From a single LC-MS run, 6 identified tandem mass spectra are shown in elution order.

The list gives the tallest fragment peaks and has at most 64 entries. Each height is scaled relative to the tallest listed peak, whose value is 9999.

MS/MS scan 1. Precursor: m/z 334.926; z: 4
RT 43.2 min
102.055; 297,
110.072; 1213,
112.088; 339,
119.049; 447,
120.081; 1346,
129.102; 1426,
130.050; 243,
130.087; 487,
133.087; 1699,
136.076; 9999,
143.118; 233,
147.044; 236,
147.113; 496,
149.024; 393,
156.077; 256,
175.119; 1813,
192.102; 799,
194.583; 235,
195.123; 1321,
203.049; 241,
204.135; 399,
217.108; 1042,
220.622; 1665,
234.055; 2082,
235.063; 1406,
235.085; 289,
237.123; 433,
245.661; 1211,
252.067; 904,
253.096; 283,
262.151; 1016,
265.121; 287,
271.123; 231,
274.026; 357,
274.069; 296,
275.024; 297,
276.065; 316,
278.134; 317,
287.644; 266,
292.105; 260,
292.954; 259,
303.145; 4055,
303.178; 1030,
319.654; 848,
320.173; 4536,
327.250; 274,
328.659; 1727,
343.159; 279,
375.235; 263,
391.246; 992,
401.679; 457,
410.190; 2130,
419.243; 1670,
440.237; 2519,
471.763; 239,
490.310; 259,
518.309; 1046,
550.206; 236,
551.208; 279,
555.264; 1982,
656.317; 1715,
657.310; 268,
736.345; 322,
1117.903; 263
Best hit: YRVVYTDHQR (0.99)
Neutral mass: 1335.675 Da
Peak annotations: y1 175.12; y2 303.18; y3 440.24; y3^2 220.62; y4 555.26; y4^2 278.13; y5 656.32; y5^2 328.66; y6^2 410.19; b2 320.17; b3 419.24; b4 518.31; y5-H2O^2 319.65; y6-NH3^2 401.68; b2-NH3 303.15; a3 391.25; internal-YT-CO 237.12; internal-YT 265.12; H immonium 110.07; R-NH3 immonium 112.09; Y immonium 136.08

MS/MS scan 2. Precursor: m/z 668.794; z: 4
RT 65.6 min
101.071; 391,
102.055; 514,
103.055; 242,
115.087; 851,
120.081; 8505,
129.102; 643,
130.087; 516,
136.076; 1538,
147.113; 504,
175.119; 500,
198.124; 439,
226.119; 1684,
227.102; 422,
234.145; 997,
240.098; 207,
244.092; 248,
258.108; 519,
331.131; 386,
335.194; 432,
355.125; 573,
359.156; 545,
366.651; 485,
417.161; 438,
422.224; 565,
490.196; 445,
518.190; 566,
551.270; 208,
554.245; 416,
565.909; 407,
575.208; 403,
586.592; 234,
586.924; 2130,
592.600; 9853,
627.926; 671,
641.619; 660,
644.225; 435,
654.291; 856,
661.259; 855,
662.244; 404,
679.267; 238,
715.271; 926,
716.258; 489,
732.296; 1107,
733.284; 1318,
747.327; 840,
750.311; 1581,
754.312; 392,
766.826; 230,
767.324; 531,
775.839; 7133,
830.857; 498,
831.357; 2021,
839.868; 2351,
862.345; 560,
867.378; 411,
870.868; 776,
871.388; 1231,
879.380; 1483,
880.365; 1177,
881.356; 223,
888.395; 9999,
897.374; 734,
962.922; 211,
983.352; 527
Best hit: QENYGSAFPQGGENRNENEESTSK (0.99)
Neutral mass: 2671.147 Da
Peak annotations: y1 147.11; y2 234.15; y3 335.19; y4 422.22; y5 551.27; y11^2 654.29; y13^2 747.33; y14^2 775.84; y15^2 839.87; y16^2 888.40; y16^3 592.60; y17^3 641.62; b2 258.11; b6 679.27; b7 750.31; b8 897.37; y1-H2O 129.10; y1-NH3 130.09; y14-H2O^2 766.83; y14-NH3^2 767.32; y15-H2O^2 830.86; y15-NH3^2 831.36; b2-H2O 240.10; b3-NH3 355.13; b4-NH3 518.19; b5-NH3 575.21; b6-H2O 661.26; b6-NH3 662.24; b7-H2O 732.30; b7-NH3 733.28; a1 101.07; internal-PQ-CO 198.12; internal-PQ 226.12; internal-EN 244.09; E immonium 102.06; F immonium 120.08; Y immonium 136.08

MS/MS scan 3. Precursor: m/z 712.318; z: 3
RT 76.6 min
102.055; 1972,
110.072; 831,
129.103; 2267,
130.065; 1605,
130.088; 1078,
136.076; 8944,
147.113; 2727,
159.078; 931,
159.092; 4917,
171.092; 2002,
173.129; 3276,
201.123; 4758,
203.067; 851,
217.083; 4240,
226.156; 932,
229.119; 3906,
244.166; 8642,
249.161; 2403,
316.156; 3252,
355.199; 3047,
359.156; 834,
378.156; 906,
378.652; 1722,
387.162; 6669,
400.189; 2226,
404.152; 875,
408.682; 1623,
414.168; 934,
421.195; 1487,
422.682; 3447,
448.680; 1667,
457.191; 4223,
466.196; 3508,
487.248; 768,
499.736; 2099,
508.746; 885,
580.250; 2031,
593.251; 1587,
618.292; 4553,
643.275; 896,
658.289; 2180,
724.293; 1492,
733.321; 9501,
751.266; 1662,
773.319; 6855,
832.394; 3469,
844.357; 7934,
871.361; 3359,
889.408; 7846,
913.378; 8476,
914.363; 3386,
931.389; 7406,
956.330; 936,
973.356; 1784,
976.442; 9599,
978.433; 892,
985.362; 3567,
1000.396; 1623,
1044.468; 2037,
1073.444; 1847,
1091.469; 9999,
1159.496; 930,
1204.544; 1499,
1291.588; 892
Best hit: AGRN[Deamidated]GSNDASLDSGVDMNEPK (0.90); AGRNGSN[Deamidated]DASLDSGVDMNEPK (0.10)
Neutral mass: 2133.932 Da
Peak annotations (top candidate): y1 147.11; y2 244.17; y4 487.25; y5 618.29; y6 733.32; y7 832.39; y8 889.41; y9 976.44; y10 1091.47; y11 1204.54; y12 1291.59; b4 400.19; b7 658.29; b8 773.32; b8^2 387.16; b9 844.36; b9^2 422.68; b10 931.39; b10^2 466.20; b11 1044.47; b12 1159.50; b12^2 580.25; y1-H2O 129.10; y1-NH3 130.09; y2-H2O 226.16; y3-H2O 355.20; y10-H2O 1073.44; b8-H2O^2 378.16; b8-NH3^2 378.65; b9-NH3^2 414.17; b10-H2O 913.38; b10-NH3 914.36; b10-H2O^2 457.19; b14-H2O^2 643.28; internal-AS 159.08; internal-SL-CO 173.13; internal-SL 201.12; internal-DS 203.07; internal-LD 229.12; internal-DSGV 359.16; E immonium 102.06

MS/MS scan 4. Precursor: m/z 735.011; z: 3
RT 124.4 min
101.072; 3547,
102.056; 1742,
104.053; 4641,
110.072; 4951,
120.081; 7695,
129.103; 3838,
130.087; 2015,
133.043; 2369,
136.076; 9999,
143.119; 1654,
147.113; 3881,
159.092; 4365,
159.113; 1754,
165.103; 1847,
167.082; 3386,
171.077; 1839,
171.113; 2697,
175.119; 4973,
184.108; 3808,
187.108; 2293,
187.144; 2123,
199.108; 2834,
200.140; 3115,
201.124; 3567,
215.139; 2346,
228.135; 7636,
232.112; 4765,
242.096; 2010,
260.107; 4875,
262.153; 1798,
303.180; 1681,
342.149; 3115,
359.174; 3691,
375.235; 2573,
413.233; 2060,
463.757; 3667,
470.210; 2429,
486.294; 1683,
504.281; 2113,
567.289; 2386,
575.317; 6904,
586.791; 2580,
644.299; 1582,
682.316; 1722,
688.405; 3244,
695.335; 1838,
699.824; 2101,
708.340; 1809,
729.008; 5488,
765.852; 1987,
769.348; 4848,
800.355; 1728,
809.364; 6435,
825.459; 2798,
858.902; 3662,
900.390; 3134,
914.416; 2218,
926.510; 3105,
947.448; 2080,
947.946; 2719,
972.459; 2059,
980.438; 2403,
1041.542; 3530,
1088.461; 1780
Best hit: QMVQVSDQDMN[Deamidated]THLAEISR (0.99)
Neutral mass: 2202.011 Da
Peak annotations: y1 175.12; y2 262.15; y3 375.24; y4 504.28; y5 575.32; y6 688.41; y7 825.46; y7^2 413.23; y8 926.51; y8^2 463.76; y9 1041.54; y10^2 586.79; y11^2 644.30; y12^2 708.34; y13^2 765.85; y14^2 809.36; y15^2 858.90; y17^2 972.46; b2 260.11; b3 359.17; y12-NH3^2 699.82; y14-H2O^2 800.36; y16-NH3^2 914.42; b2-H2O 242.10; b3-NH3 342.15; b4-NH3 470.21; a1 101.07; a2 232.11; p-H2O^3 729.01; internal-VS-CO 159.11; internal-VS 187.11; internal-VQ-CO 200.14; internal-IS 201.12; internal-VQ 228.14; E immonium 102.06; M immonium 104.05; H immonium 110.07

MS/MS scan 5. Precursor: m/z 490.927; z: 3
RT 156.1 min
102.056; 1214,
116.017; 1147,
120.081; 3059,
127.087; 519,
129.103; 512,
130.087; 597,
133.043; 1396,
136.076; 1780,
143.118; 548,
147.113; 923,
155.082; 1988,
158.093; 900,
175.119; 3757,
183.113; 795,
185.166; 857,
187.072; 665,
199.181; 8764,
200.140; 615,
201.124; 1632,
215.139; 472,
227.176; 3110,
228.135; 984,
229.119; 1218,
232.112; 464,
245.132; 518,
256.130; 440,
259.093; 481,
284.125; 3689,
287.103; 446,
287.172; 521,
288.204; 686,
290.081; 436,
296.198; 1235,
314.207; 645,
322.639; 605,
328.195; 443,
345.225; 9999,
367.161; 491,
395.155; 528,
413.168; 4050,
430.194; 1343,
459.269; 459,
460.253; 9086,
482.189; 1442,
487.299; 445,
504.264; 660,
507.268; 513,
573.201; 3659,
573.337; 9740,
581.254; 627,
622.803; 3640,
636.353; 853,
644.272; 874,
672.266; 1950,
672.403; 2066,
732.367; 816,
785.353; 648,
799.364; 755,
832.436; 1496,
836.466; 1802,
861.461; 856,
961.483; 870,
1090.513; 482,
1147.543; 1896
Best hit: LLPGEEC[Carbamidomethyl]VLDGLR (0.99)
Neutral mass: 1469.759 Da
Peak annotations: y1 175.12; y2 288.20; y3 345.23; y4 460.25; y5 573.34; y5^2 287.17; y6 672.40; y7 832.44; y8 961.48; y9 1090.51; y10 1147.54; y11^2 622.80; b2 227.18; b7 799.36; y1-NH3 158.09; y3-NH3 328.20; a2 199.18; internal-PG-CO 127.09; internal-PG 155.08; internal-GE 187.07; internal-LD-CO 201.12; internal-LD 229.12; internal-EE 259.09; internal-PGE 284.13; internal-EC[Carbamidomethyl] 290.08; internal-PGEE 413.17; internal-PGEEC[Carbamidomethyl] 573.20; internal-PGEEC[Carbamidomethyl]V 672.27; E immonium 102.06; C(cam) immonium 133.04

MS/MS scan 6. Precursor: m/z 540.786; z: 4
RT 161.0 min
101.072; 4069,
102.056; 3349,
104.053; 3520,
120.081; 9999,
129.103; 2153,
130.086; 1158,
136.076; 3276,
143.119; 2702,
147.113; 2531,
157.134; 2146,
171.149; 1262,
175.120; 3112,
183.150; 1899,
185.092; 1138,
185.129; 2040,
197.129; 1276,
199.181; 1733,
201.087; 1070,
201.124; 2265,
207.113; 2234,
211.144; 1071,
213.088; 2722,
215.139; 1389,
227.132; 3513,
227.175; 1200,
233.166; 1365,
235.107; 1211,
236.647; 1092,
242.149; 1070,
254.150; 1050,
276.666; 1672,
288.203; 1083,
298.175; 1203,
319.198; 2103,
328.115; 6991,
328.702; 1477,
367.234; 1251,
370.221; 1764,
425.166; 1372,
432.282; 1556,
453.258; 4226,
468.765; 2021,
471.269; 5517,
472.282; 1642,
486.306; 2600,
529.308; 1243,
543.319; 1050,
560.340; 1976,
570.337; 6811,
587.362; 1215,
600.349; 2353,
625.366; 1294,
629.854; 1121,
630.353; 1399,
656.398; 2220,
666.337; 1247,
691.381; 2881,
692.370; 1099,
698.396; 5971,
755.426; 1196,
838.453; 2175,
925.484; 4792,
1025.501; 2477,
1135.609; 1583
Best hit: RNVTVQPDDPISFMQLTAK (0.99)
Neutral mass: 2159.115 Da
Peak annotations: y1 147.11; y3 319.20; y4 432.28; y5 560.34; y6 691.38; y7 838.45; y8 925.48; y10 1135.61; b3 370.22; b4 471.27; b5 570.34; b6 698.40; b9 1025.50; y1-H2O 129.10; y1-NH3 130.09; y2-NH3 201.12; y5-NH3 543.32; b4-H2O 453.26; b4-H2O^2 227.13; b5-H2O^2 276.67; internal-PI-CO 183.15; internal-PD-CO 185.09; internal-LT-H2O 197.13; internal-SF-CO 207.11; internal-PI 211.14; internal-PD 213.09; internal-LT 215.14; internal-SF 235.11; internal-QL 242.15; internal-PIS 298.18; internal-PDD 328.12; internal-PDDP 425.17; Q immonium 101.07; M immonium 104.05; F immonium 120.08

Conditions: The sample was taken from Homo sapiens. Conditions of this sample: material: colorectal tissue, microdissected cells (FFPE); clinical group: adenoma. Proteolysis was carried out with trypsin. Fragmented using HCD.